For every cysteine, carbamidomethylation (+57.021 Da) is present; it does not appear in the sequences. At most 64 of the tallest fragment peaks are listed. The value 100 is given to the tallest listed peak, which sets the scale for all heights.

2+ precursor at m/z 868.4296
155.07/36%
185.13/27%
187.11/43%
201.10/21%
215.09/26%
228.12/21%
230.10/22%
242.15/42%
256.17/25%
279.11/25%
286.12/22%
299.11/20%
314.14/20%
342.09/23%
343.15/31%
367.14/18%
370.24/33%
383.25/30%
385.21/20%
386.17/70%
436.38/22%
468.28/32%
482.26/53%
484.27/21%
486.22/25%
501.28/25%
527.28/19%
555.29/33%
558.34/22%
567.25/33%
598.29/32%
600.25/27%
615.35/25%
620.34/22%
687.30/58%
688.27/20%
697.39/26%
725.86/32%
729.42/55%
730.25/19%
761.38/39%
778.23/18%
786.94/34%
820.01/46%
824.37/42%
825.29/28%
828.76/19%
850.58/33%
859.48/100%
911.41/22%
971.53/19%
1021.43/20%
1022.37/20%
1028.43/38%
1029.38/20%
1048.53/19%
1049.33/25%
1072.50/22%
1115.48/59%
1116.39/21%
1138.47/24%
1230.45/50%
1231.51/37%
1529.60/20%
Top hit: DVACGANHTLVLDSQK[+8.0142] (confidence 0.98)
Mods: a heavy SILAC label on K16
Chemical formula: C65[13C]6H118N20[15N]2O26S
Error: -0.2 ppm
Matched intensity: 24%
Backbone bonds with an ion: 8 of 15
Protein: Protein RCC2 (RCC2, Q9P258)
Position in protein: 334-349
Neutral mass: 1734.845 Da
Residues the ladder does not order: D1-V2, C4-N7, T9-L10, L12-D13, S14-Q15
Interpreted peaks:
ion	m/z
y1	155.07
a2	187.11
b2	215.09
b3	286.12
y3	370.24
y5	598.29
y6	697.39
y13 2+	725.86
y14 2+	761.38
p-H2O 2+	859.48
y8	911.41
b10-H2O	1021.43
y9	1048.53
b11	1138.47

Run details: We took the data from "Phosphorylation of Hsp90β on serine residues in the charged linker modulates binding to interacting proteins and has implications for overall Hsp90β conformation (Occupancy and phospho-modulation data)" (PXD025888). Source organism: Homo sapiens. Instrument of acquisition: Orbitrap Fusion. Low-resolution MS/MS; allow 0.5 m/z on fragment masses.